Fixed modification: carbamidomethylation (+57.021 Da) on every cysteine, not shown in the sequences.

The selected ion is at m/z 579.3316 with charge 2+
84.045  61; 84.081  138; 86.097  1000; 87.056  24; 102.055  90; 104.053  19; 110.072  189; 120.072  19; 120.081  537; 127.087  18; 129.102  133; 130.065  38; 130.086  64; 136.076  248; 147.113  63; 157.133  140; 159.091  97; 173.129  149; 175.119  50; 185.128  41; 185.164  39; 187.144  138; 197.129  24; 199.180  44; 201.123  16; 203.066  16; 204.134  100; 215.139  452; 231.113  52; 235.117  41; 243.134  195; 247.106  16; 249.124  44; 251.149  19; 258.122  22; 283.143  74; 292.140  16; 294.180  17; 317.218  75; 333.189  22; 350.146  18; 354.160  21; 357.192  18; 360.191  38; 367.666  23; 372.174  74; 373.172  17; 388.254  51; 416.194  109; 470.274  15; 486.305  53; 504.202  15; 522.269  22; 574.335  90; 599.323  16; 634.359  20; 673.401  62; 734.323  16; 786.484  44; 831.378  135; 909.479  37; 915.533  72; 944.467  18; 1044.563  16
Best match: LEELVWAIGK (99%)
Modifications: none
Monoisotopic mass: 1156.6492 Da
Explained intensity: 56%
From protein: DIS3-like exonuclease 1 (DIS3L, Q8TF46)
Organism: Homo sapiens
Observed mass: 1156.649 Da
Order taken from the database: none
Matched peaks:
ion	m/z
immonium L/I	86.097
a2	215.139
b2	243.134
AI-CO internal	157.133
immonium K-NH3	84.081
y1-H2O	129.102
y2	204.134
immonium W	159.091
y5	574.335
immonium E	102.055
y3	317.218
b3	372.174
y8	915.533
y1-NH3	130.086
y1	147.113
y6	673.401
immonium E-H2O	84.045
y4	388.254
y7	786.484
AI internal	185.128
WA internal	258.122
VWA internal	357.192
y9	1044.563
LVWA internal	470.274

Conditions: Taxon: Homo sapiens. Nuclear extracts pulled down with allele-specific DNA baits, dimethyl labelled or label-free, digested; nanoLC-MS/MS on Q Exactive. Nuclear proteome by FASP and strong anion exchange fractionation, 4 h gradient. Enzyme used for proteolysis: trypsin. The method of fragmentation was HCD.